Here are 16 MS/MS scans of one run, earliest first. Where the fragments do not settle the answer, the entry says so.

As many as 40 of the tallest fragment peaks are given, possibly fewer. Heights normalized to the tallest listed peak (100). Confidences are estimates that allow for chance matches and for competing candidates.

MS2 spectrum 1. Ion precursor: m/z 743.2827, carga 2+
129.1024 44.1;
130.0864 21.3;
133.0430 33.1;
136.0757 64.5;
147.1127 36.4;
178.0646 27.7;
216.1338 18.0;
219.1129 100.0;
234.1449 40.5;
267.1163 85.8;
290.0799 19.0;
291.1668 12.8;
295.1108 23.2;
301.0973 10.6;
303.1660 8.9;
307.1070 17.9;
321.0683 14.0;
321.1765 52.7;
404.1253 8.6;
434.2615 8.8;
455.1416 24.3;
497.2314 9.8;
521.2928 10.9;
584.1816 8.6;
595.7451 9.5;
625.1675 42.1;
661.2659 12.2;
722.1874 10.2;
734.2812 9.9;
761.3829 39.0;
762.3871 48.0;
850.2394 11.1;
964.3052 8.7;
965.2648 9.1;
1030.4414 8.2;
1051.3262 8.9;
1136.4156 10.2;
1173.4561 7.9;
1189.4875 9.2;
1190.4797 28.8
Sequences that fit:
* YMC(cam)ENQDSISSK with an aluminium ion in place of three protons (+23.958 Da) (unlocalised) (prob. 90%)
Assignments: 147.1127 y1+, 234.1449 y2+, 321.1765 y3+, 434.2615 y4+, 521.2928 y5+, 295.1108 b2+, 455.1416 b3+, 722.1874 b5+, 850.2394 b6+, 965.2648 b7+, 129.1024 y1-H2O+, 130.0864 y1-NH3+, 216.1338 y2-H2O+, 303.1660 y3-H2O+, 267.1163 a2+, 734.2812 parent-H2O++, 133.0430 imm. C(cam), 136.0757 imm. Y

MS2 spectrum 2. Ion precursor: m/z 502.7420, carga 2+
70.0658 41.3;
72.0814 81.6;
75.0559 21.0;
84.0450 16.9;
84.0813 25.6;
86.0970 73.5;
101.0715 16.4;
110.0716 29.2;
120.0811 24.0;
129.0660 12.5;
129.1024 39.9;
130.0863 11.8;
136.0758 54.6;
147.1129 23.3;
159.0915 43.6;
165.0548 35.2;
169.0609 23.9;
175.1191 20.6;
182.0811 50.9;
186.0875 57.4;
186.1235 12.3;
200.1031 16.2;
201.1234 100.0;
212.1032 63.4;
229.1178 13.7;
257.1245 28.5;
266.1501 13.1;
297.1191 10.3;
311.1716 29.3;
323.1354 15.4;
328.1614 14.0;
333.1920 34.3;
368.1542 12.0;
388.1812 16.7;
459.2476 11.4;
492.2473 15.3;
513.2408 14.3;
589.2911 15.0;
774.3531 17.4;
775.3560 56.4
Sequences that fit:
* GQAQQPNVY (prob. 98%)
Mods: none
Calculated monoisotopic mass: 1003.4723 Da
Precursor error: -2.8 ppm
Matched intensity: 38%
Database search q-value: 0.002
Assignments: 182.0811 y1+, 492.2473 y4+, 186.0875 b2+, 257.1245 b3+, 513.2408 b5+, 169.0609 b2-NH3+, 368.1542 b4-NH3+, 311.1716 PNV internal, 328.1614 QAQ internal, 70.0658 imm. P, 72.0814 imm. V, 84.0450 imm. Q-NH3, 101.0715 imm. Q, 136.0758 imm. Y

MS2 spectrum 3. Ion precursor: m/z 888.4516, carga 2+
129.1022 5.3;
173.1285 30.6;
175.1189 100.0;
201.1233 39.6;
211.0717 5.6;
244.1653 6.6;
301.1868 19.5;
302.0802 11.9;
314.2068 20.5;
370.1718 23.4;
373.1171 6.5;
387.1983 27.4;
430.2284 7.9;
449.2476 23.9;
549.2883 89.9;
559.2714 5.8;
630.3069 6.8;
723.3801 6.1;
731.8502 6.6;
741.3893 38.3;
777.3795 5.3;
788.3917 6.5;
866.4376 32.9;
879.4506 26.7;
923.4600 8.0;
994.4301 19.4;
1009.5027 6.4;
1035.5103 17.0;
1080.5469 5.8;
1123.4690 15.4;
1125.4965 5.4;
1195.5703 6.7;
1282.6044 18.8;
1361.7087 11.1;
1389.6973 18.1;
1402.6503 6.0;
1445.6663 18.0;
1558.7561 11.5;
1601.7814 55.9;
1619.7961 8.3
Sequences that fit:
* TVIYSNSNRPSGIPDR (prob. 40%)
Assignments: 175.1189 y1+, 387.1983 y3+, 741.3893 y7+, 449.2476 y8++, 731.8502 y13++, 788.3917 y14++, 201.1233 b2+, 314.2068 b3+, 1035.5103 b9+, 1389.6973 b13+, 1601.7814 b15+, 370.1718 y3-NH3+, 723.3801 y7-H2O+, 1080.5469 y10-H2O+, 1195.5703 y11-NH3+, 1282.6044 y12-NH3+, 1445.6663 y13-NH3+, 1558.7561 y14-NH3+, 630.3069 b12-NH3++, 173.1285 a2+, 1361.7087 a13+, 879.4506 parent-H2O++

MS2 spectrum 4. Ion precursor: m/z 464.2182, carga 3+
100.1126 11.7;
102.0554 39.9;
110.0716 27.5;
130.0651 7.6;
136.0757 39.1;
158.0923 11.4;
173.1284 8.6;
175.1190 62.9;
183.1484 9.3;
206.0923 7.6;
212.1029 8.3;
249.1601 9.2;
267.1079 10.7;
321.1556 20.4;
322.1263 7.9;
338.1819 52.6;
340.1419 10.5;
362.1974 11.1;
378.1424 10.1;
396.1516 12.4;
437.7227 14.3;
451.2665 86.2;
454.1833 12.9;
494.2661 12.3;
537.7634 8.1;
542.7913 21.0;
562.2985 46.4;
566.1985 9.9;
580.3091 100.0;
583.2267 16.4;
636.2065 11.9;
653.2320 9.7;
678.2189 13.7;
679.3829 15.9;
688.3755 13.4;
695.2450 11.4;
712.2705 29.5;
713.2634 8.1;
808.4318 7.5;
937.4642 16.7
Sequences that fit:
* NW(ox)HEEVELYR (prob. 70%)
Assignments: 175.1190 y1+, 338.1819 y2+, 451.2665 y3+, 580.3091 y4+, 679.3829 y5+, 937.4642 y7+, 537.7634 y8++, 454.1833 b3+, 583.2267 b4+, 712.2705 b5+, 158.0923 y1-NH3+, 321.1556 y2-NH3+, 562.2985 y4-H2O+, 566.1985 b4-NH3+, 695.2450 b5-NH3+, 267.1079 HE internal, 340.1419 W(ox)H internal, 378.1424 HEE-H2O internal, 396.1516 HEE internal, 102.0554 imm. E, 110.0716 imm. H, 136.0757 imm. Y

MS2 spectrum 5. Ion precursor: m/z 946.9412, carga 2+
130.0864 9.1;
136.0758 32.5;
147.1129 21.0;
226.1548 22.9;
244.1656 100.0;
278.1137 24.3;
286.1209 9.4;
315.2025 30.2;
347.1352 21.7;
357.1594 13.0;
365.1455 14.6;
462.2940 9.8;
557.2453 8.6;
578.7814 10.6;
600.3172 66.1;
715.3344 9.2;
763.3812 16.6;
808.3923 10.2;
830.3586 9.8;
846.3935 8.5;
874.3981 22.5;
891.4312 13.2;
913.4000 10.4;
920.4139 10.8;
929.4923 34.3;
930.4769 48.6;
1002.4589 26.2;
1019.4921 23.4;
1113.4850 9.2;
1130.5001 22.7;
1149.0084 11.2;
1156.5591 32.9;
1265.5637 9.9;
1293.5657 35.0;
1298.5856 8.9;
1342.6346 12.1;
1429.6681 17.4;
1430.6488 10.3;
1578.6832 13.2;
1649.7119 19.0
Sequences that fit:
* YNSVSWHQQYPGMAPK (prob. 75%)
Assignments: 147.1129 y1+, 244.1656 y2+, 315.2025 y3+, 600.3172 y6+, 763.3812 y7+, 891.4312 y8+, 1019.4921 y9+, 1156.5591 y10+, 578.7814 y10++, 1342.6346 y11+, 1429.6681 y12+, 715.3344 y12++, 808.3923 y14++, 278.1137 b2+, 365.1455 b3+, 1130.5001 b9+, 1293.5657 b10+, 1578.6832 b13+, 1649.7119 b14+, 130.0864 y1-NH3+, 226.1548 y2-H2O+, 347.1352 b3-H2O+, 1113.4850 b9-NH3+, 557.2453 b9-NH3++, 1265.5637 a10+, 286.1209 PGM internal, 357.1594 PGMA internal, 136.0758 imm. Y

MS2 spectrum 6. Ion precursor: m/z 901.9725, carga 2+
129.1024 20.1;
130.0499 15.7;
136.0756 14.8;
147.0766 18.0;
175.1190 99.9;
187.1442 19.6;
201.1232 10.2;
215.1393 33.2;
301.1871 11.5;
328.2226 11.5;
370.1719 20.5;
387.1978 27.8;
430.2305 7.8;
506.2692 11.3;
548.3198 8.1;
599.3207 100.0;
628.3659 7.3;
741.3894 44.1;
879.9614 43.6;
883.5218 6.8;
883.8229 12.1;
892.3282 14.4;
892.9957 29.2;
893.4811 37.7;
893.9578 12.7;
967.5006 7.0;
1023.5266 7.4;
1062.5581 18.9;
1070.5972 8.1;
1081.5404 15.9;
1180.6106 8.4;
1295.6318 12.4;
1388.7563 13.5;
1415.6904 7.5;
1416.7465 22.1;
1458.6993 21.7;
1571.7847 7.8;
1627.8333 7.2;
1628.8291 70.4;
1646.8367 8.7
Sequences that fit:
* TLIYDVNSRPSGIPDR (prob. 40%)
Assignments: 175.1190 y1+, 387.1978 y3+, 741.3894 y7+, 599.3207 y11++, 215.1393 b2+, 328.2226 b3+, 1062.5581 b9+, 1416.7465 b13+, 1628.8291 b15+, 370.1719 y3-NH3+, 967.5006 y9-NH3+, 1081.5404 y10-NH3+, 1180.6106 y11-NH3+, 1295.6318 y12-NH3+, 1458.6993 y13-NH3+, 1571.7847 y14-NH3+, 187.1442 a2+, 1388.7563 a13+, 136.0756 imm. Y

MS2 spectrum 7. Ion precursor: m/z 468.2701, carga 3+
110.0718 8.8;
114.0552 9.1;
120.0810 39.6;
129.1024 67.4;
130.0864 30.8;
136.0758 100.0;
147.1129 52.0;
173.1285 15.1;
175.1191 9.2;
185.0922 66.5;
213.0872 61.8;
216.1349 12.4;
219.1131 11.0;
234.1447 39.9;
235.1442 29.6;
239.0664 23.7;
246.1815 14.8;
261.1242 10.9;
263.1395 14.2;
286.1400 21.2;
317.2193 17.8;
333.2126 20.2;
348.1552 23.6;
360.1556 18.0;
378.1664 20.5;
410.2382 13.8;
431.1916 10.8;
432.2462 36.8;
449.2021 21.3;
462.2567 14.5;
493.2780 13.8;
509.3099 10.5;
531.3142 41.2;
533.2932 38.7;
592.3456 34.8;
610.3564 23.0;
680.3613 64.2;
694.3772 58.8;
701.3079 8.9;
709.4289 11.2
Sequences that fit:
* VKD(-h2o)LATVYVDAVK (prob. 75%)
* VKDLAT(-h2o)VYVDAVK (prob. 10%)
The peaks do not settle the modification site.
Assignments for the first candidate: 147.1129 y1+, 246.1815 y2+, 317.2193 y3+, 432.2462 y4+, 531.3142 y5+, 694.3772 y6+, 509.3099 b5+, 610.3564 b6+, 709.4289 b7+, 129.1024 y1-H2O+, 130.0864 y1-NH3+, 592.3456 b6-H2O+, 286.1400 VDA internal, 378.1664 YVD internal, 410.2382 KD(-h2o)LA internal, 449.2021 YVDA internal, 136.0758 imm. Y

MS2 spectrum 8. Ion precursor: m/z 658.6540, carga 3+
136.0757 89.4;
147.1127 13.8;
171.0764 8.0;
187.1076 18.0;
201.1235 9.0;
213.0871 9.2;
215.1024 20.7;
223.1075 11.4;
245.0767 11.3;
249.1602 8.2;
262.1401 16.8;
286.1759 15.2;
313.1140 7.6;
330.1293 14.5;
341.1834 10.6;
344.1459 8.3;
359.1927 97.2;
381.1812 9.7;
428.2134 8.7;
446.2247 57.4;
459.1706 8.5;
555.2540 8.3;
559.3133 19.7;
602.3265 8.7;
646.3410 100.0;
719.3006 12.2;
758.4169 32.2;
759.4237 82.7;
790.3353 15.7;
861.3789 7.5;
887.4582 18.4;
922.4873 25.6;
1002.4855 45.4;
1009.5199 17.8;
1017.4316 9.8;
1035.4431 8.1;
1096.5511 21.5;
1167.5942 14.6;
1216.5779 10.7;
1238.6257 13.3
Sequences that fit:
* QSNN(deam)KYAASSYLSLSPDK (prob. 50%)
* QSN(deam)NKYAASSYLSLSPDK (prob. 40%)
The peaks do not settle the modification site.
Assignments for the first candidate: 147.1127 y1+, 262.1401 y2+, 359.1927 y3+, 446.2247 y4+, 559.3133 y5+, 646.3410 y6+, 759.4237 y7+, 922.4873 y8+, 1009.5199 y9+, 1096.5511 y10+, 1167.5942 y11+, 1238.6257 y12+, 341.1834 y3-H2O+, 428.2134 y4-H2O+, 215.1024 y4-NH3++, 313.1140 b3-NH3+, 555.2540 b5-H2O+, 719.3006 b6-NH3+, 790.3353 b7-NH3+, 861.3789 b8-NH3+, 1035.4431 b10-NH3+, 201.1235 LS internal, 213.0871 PD internal, 136.0757 imm. Y

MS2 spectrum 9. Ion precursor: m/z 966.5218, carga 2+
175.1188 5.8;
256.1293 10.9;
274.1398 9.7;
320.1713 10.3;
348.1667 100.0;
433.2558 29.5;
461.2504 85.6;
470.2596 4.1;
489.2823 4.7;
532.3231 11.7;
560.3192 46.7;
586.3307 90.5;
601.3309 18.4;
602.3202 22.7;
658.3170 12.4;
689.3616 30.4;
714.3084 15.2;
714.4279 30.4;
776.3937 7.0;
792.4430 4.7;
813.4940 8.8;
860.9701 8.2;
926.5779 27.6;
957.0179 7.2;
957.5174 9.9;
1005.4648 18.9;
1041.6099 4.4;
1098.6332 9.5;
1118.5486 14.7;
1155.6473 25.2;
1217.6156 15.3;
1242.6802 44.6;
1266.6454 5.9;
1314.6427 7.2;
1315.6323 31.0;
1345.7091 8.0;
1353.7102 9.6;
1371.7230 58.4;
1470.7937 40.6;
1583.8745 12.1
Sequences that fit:
* LMRVTLVIDVNQC(cam)LEK as its M+1 isotope (prob. 65%)
Assignments: 1005.4648 y8+, 1118.5486 y9+, 1217.6156 y10+, 714.4279 b6+, 813.4940 b7+, 926.5779 b8+, 1041.6099 b9+, 957.0179 parent-H2O++, 957.5174 parent-NH3++

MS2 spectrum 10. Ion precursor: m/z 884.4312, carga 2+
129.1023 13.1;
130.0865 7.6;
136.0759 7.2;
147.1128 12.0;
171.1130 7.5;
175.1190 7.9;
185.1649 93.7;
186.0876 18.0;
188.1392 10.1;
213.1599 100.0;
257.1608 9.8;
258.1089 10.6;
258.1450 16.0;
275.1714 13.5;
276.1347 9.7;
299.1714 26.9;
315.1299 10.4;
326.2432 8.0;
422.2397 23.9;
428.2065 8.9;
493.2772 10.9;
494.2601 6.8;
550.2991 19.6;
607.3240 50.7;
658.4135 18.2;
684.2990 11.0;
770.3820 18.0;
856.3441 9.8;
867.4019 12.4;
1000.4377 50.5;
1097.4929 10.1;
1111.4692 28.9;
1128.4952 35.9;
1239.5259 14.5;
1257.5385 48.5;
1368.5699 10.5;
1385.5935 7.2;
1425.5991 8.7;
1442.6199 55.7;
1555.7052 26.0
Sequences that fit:
* IVLGQEQDS(fo)YGGAFQK (prob. 90%)
Mods: formylation on S9
Calculated monoisotopic mass: 1766.8475 Da
Precursor error: +0.2 ppm
Matched intensity: 92%
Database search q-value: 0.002
Assignments: 147.1128 y1+, 275.1714 y2+, 422.2397 y3+, 493.2772 y4+, 550.2991 y5+, 607.3240 y6+, 770.3820 y7+, 1000.4377 y9+, 1128.4952 y10+, 1257.5385 y11+, 1385.5935 y12+, 1442.6199 y13+, 1555.7052 y14+, 213.1599 b2+, 326.2432 b3+, 129.1023 y1-H2O+, 130.0865 y1-NH3+, 257.1608 y2-H2O+, 258.1450 y2-NH3+, 867.4019 y8-H2O+, 1111.4692 y10-NH3+, 1239.5259 y11-H2O+, 1368.5699 y12-NH3+, 684.2990 y12-H2O++, 1425.5991 y13-NH3+, 185.1649 a2+, 171.1130 LG internal, 186.0876 GQ internal, 258.1089 QE internal, 276.1347 FQ internal, 299.1714 LGQ internal, 315.1299 GQE internal, 136.0759 imm. Y

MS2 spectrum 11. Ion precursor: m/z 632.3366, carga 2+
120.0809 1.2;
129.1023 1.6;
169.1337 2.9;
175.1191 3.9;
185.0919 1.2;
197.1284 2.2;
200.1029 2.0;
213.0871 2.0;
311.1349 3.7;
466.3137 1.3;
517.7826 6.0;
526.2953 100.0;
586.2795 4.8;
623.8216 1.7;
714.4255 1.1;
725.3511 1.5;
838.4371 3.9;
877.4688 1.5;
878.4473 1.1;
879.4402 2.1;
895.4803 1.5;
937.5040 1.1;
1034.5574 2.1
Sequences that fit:
* PDPVLRPC(cam)PGR (prob. 80%)
Assignments: 175.1191 y1+, 586.2795 y5+, 526.2953 y9++, 213.0871 b2+, 725.3511 y6-NH3+, 838.4371 y7-NH3+, 937.5040 y8-NH3+, 1034.5574 y9-NH3+, 517.7826 y9-NH3++, 185.0919 a2+, 623.8216 parent-NH3++, 169.1337 PV-CO internal, 197.1284 PV internal, 466.3137 PVLR internal

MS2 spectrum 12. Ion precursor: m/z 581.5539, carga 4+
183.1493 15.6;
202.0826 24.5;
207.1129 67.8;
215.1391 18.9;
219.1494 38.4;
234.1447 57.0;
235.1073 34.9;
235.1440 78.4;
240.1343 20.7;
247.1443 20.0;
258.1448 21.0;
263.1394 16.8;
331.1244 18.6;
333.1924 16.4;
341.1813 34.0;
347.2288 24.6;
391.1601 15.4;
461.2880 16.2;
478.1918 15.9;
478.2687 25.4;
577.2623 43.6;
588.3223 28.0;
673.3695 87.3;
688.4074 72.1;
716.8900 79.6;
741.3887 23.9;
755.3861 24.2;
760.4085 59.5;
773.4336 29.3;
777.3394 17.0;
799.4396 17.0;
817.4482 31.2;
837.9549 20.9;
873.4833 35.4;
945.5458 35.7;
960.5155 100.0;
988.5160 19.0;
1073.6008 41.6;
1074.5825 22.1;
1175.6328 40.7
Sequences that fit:
* VFSNEAELSGITEKEPLMLSK as its M+1 isotope (prob. 99%)
Mods: none
Calculated monoisotopic mass: 2321.1825 Da
Matched intensity: 65%
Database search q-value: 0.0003
Assignments: 234.1447 y2+, 347.2288 y3+, 478.2687 y4+, 688.4074 y6+, 817.4482 y7+, 945.5458 y8+, 1074.5825 y9+, 1175.6328 y10+, 588.3223 y10++, 673.3695 y12++, 716.8900 y13++, 773.4336 y14++, 837.9549 y15++, 247.1443 b2+, 577.2623 b5+, 777.3394 b7+, 799.4396 y7-H2O+, 219.1494 a2+, 202.0826 SN internal, 207.1129 FS-CO internal, 215.1391 IT internal, 235.1073 FS internal, 240.1343 EK-H2O internal, 258.1448 EK internal, 331.1244 SNE internal, 478.1918 FSNE internal

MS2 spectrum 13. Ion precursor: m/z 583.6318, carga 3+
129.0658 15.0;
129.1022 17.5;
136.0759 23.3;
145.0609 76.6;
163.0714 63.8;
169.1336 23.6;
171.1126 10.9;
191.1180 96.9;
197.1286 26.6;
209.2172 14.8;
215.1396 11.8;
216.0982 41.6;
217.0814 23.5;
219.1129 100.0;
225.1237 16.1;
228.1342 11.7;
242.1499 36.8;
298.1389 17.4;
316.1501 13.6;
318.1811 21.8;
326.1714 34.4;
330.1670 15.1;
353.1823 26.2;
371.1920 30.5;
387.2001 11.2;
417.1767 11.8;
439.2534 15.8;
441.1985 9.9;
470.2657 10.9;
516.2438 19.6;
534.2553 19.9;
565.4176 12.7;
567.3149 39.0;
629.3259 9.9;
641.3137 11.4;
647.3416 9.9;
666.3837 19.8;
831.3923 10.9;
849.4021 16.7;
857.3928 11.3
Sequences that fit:
* AFVSELSDPVELQVAGS as its M+1 isotope (prob. 90%)
Mods: none
Calculated monoisotopic mass: 1746.8676 Da
Matched intensity: 86%
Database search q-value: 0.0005
Assignments: 163.0714 y2+, 219.1129 b2+, 318.1811 b3+, 534.2553 b5+, 647.3416 b6+, 849.4021 b8+, 145.0609 y2-H2O+, 216.0982 y3-H2O+, 387.2001 b4-H2O+, 516.2438 b5-H2O+, 629.3259 b6-H2O+, 831.3923 b8-H2O+, 191.1180 a2+, 129.0658 AG internal, 169.1336 PV-CO internal, 171.1126 VA internal, 197.1286 PV internal, 217.0814 SE internal, 228.1342 QV internal, 242.1499 LQ internal, 298.1389 VSE-H2O internal, 316.1501 VSE internal, 326.1714 PVE internal, 330.1670 SEL internal, 353.1823 ELQ-H2O internal, 371.1920 ELQ internal, 439.2534 PVEL internal, 441.1985 DPVE internal, 567.3149 PVELQ internal, 666.3837 PVELQV internal

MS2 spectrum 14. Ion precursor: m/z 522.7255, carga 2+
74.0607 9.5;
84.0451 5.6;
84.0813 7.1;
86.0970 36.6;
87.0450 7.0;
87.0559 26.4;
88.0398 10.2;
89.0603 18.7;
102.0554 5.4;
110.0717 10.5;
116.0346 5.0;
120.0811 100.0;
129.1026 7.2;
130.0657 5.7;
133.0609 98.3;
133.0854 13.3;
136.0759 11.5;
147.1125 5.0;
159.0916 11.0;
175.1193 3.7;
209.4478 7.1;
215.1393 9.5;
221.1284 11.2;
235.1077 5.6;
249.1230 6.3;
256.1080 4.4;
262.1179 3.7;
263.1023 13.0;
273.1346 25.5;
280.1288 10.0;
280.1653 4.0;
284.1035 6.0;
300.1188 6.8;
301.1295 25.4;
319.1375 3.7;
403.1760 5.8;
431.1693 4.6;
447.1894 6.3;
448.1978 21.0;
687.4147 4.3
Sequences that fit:
* NWFSETFN (prob. 95%)
Mods: none
Calculated monoisotopic mass: 1043.4349 Da
Precursor error: +1.5 ppm
Matched intensity: 68%
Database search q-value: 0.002
Assignments: 133.0609 y1+, 280.1288 y2+, 301.1295 b2+, 448.1978 b3+, 116.0346 y1-NH3+, 262.1179 y2-H2O+, 263.1023 y2-NH3+, 284.1035 b2-NH3+, 431.1693 b3-NH3+, 87.0559 a1+, 273.1346 a2+, 221.1284 TF-CO internal, 235.1077 FS internal, 249.1230 TF internal, 74.0607 imm. T, 84.0451 imm. E-H2O, 102.0554 imm. E, 120.0811 imm. F, 159.0916 imm. W

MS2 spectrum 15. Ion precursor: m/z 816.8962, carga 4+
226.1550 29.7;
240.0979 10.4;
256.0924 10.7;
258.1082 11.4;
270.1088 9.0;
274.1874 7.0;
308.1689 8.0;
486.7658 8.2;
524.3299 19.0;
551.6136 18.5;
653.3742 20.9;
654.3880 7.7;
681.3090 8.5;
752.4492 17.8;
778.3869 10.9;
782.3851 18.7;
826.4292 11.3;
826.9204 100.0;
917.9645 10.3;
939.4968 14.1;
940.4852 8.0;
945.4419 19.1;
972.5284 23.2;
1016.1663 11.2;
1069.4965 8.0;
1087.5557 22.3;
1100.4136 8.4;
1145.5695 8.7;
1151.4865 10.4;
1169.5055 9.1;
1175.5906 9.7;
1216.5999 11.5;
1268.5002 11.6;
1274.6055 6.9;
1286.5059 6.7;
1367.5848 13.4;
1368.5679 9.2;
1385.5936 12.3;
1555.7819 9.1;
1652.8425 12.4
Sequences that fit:
* EQIGPVTQEFWDN(deam)LEKETEVLRQEMSK (prob. 50%)
Assignments: 778.3869 y6+, 917.9645 y15++, 258.1082 b2+, 972.5284 y8-H2O+, 486.7658 y8-H2O++, 240.0979 b2-H2O+

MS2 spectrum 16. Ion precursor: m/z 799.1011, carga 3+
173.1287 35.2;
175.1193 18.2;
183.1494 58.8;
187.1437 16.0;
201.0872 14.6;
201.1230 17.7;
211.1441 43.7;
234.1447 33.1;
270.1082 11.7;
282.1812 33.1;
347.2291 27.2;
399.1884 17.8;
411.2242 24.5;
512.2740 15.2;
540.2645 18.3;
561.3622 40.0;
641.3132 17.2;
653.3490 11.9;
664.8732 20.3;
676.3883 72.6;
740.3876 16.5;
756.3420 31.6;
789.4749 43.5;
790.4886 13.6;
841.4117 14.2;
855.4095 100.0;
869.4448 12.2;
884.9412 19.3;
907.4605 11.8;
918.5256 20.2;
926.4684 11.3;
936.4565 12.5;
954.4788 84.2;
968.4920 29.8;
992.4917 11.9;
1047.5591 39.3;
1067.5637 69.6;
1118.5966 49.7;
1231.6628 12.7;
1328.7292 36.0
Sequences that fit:
* VPTAELEDVLPLAEEIN(deam)TILSK (prob. 98%)
Mods: deamidation on N17
Calculated monoisotopic mass: 2394.2781 Da
Precursor error: +1.4 ppm
Matched intensity: 81%
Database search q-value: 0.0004
Assignments: 234.1447 y2+, 347.2291 y3+, 561.3622 y5+, 676.3883 y6+, 789.4749 y7+, 918.5256 y8+, 1047.5591 y9+, 1118.5966 y10+, 1328.7292 y12+, 664.8732 y12++, 740.3876 b7+, 855.4095 b8+, 954.4788 b9+, 1067.5637 b10+, 173.1287 LS-CO internal, 183.1494 LP-CO internal, 201.0872 AE internal, 201.1230 LS internal, 211.1441 LP internal, 282.1812 PLA internal, 399.1884 PTAE internal, 411.2242 PLAE internal, 512.2740 PTAEL internal, 540.2645 PLAEE internal, 641.3132 PTAELE internal, 653.3490 PLAEEI internal

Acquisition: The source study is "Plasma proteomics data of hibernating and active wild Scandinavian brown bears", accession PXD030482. The biological source of the sample is Ursus arctos arctos. Sample conditions: material: blood plasma (EDTA); extract: 50K MWCO filter permeate. Proteolysis: trypsin. Acquisition: HCD on Q Exactive HF.